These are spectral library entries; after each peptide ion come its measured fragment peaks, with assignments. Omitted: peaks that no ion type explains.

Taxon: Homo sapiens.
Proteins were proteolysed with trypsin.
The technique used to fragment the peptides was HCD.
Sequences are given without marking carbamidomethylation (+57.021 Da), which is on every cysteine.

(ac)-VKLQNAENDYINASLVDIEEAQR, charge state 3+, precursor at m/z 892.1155
959.48 100 y8
860.41 97 y7
1159.59 58 y10
1344.67 40 y12
1072.56 40 y9
632.30 40 y5
270.18 39 b2
758.87 37 b13++ M+1
527.76 32 b9++
503.26 30 y4
745.38 28 y6
758.37 27 b13++
1217.58 25 b10
1054.51 25 b9
175.12 19 y1
1230.63 12 y11
383.27 11 b3
609.29 11 b10++
1330.66 11 b11
228.13 9 int IN
1200.54 8 b10-NH3
696.40 8 b6
939.49 8 b8
299.17 6 int INA
201.09 6 int AE
158.09 5 y1-NH3
How sure: 99%

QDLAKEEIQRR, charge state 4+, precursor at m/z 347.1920
415.73 100 y6++
515.29 65 y8++
479.77 54 y7++
343.86 29 y8+++
351.21 25 y5++
286.68 21 y4++
175.12 19 y1
406.72 17 y6-H2O++
381.56 15 y9+++
419.90 14 y10+++
342.94 14 precursor-NH3++++
226.08 12 b2-H2O
342.69 11 precursor-H2O++++
343.19 11 precursor-NH3++++ M+1
442.25 10 y3-NH3
342.20 9 y5-H2O++
320.19 8 y7+++
506.78 7 y8-NH3++
227.07 7 b2-NH3
471.26 7 y7-NH3++
339.17 7 b3-H2O
102.05 6 Imm-E
112.09 6 Imm-R-NH3
555.33 4 y4-NH3
How sure: 99%

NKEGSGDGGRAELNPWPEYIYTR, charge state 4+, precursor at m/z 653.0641
941.47 100 y7
693.32 87 b14++
636.30 16 b13++
159.09 13 Imm-W
715.37 13 y5
471.24 12 y7++
256.14 12 int PW-CO
284.14 11 int PW
684.81 10 b14-NH3++
741.85 7 b15++
844.42 7 y6
579.76 7 b12++
227.10 6 int PE
226.12 5 b2-NH3
243.14 4 b2
439.23 4 y3
372.19 4 b3
199.11 4 int PE-CO
834.89 4 b16++
209.09 4 int PE-H2O
390.16 3 int PEY
698.35 3 y5-NH3
552.31 3 y4
684.32 3 b14-H2O++
924.44 3 y7-NH3
136.08 3 Imm-Y
627.30 2 b13-H2O++
627.79 2 b13-NH3++
175.12 2 y1
688.28 2 b7
462.55 2 b14+++
354.17 2 b3-H2O
228.13 2 int LN
276.17 2 y2
503.25 1 int PEYI
571.25 1 b12-NH3++
1029.46 1 b11
733.33 1 b15-NH3++
923.46 1 y7-H2O
How sure: 99%

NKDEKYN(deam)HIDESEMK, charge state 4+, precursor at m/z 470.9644
129.10 100 y1-H2O
358.17 44 b3
147.11 40 y1
278.15 34 y2
738.30 30 y6
130.09 29 y1-NH3
104.05 24 Imm-M
102.06 23 Imm-E
229.12 20 int ID
110.07 20 Imm-H
136.08 18 Imm-Y
851.38 17 y7
226.12 14 b2-NH3
201.12 12 int ID-CO
623.27 12 y5
633.77 11 y10++
243.15 11 b2
340.16 11 b3-H2O
217.08 11 int ES
341.15 9 b3-NH3
495.23 9 y8++ M+1
494.23 9 y4
494.72 8 y8++
515.73 8 b8++
552.24 7 y9++
225.10 6 int N(deam)H-CO
245.08 5 int DE
624.76 5 y10-H2O++
199.07 3 int ES-H2O
729.32 3 b12-NH3++
487.22 3 b4
253.09 3 int N(deam)H
101.11 3 Imm-K
416.16 3 int YN(deam)H
536.24 3 int DEKY
How sure: 99%

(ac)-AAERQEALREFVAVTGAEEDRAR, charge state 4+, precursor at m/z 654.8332
757.39 100 b13++
201.63 91 y3++
587.79 68 y11++
259.14 62 y4++
716.36 58 y19+++
650.58 56 precursor-NH3++++
630.66 51 y17+++
650.33 48 precursor-H2O++++
1108.04 41 b20++
323.67 40 y5++
985.99 40 b18++
721.87 37 b12++
885.96 36 b16++
791.06 34 b21+++
576.80 32 y20++++ M+1
806.93 32 b14++
552.27 31 y10++
637.33 30 y12++
727.34 28 b6
175.12 28 y1
286.15 28 int ER
987.45 27 y9-NH3
710.86 25 y13++
452.22 24 y8++
502.74 22 y9++
798.37 22 b7
629.30 20 y5-NH3
672.34 19 b11++
576.55 19 y20++++
534.28 18 b9++
673.67 17 y18+++
886.39 17 y8-NH3
How sure: 99%